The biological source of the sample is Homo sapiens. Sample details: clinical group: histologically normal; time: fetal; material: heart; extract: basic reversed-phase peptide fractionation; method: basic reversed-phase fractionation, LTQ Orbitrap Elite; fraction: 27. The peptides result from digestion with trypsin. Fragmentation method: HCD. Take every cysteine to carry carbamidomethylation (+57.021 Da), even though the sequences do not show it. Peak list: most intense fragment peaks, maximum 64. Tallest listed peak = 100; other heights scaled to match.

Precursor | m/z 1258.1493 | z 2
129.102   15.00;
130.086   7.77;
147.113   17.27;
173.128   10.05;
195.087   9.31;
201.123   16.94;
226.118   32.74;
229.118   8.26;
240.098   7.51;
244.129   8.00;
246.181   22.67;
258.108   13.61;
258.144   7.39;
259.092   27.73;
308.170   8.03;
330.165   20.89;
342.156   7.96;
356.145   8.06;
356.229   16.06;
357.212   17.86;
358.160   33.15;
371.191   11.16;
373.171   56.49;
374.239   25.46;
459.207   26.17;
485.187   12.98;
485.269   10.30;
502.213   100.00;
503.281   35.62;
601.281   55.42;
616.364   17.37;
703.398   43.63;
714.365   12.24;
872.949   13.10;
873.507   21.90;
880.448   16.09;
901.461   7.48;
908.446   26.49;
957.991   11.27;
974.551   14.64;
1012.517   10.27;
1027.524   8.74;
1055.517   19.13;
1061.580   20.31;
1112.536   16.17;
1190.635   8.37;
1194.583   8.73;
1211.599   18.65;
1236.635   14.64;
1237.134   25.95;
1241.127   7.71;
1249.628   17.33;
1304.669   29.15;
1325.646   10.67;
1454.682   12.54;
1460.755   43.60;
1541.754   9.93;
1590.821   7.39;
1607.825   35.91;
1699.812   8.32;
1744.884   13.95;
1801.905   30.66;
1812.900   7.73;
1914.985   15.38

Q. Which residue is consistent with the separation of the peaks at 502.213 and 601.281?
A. The step is 99.068; valine (V) has residue mass 99.068 and matches it.

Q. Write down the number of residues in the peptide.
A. The peptide has 23 residues.

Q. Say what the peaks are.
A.
129.102 y1-H2O+
130.086 y1-NH3+
147.113 y1+
173.128 LS-CO internal
195.087 GH internal
201.123 LS internal
226.118 b2-H2O+
229.118 VE internal
240.098 EQ-H2O internal
244.129 b2+
246.181 y2+
258.108 EQ internal
258.144 GLS internal
259.092 EE internal
308.170 LGH internal
330.165 SLE internal
342.156 GHF internal
356.229 y3-H2O+
357.212 y3-NH3+
358.160 VEE internal
371.191 LEQ internal
373.171 b3+
374.239 y3+
485.269 y4-H2O+
502.213 b4+
503.281 y4+
601.281 b5+
616.364 y5+
703.398 y6+
714.365 b6+
872.949 y16++
873.507 y8+
880.448 a8+
901.461 y17++
908.446 b8+
957.991 y18++
974.551 y9+
1027.524 a9+
1055.517 b9+
1061.580 y10+
1112.536 b10+
1190.635 y11+
1211.599 b11+
1249.628 precursor-NH3++
1304.669 y12+
1325.646 b12+
1454.682 b13+
1460.755 y14+
1607.825 y15+
1744.884 y16+
1801.905 y17+
1914.985 y18+

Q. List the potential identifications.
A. [+43.0058]-TVEEVLGHFGVNESTGLSLEQVK
Probability: 0.99

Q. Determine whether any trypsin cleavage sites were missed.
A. No.

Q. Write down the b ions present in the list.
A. b2, b3, b4, b5, b6, b8, b9, b10, b11, b12 and b13.

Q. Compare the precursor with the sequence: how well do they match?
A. By calculation the m/z is 1258.1374, which means an error of +9.5 ppm.